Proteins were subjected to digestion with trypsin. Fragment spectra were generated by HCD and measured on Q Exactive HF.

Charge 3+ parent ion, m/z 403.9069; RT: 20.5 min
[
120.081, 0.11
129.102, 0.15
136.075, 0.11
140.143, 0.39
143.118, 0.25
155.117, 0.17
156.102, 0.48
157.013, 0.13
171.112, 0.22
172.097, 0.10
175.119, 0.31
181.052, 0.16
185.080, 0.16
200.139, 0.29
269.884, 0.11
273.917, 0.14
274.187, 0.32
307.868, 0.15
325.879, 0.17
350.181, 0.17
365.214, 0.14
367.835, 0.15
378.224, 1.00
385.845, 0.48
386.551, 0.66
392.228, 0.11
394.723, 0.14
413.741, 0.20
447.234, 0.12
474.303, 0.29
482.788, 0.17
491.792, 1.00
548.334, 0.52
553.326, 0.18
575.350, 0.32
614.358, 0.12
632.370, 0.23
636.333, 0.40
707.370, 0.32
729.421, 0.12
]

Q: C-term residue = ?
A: R (arginine).

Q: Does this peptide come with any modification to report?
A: Yes, specifically lactylation on K8.

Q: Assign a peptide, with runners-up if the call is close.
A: NLRPPGTK[+72.0211]VR [90%]

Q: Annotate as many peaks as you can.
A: y1 175.12; a2 200.14; y2 274.19; y6(2+) 365.21; y7(2+) 413.74; y3 474.30; y8-H2O(2+) 482.79; y8(2+) 491.79; y9(2+) 548.33; y4 575.35; y5-H2O 614.36; y5 632.37; y6 729.42

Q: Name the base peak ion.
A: Identity of m/z 491.792: y8(2+) - the last 8 residues (RPPGTKVR), charge 2+.

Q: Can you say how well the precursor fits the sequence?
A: The calculated m/z equals 403.9069; accordingly, the error equals -0.1 ppm.

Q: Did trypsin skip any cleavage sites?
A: Missed sites: 0.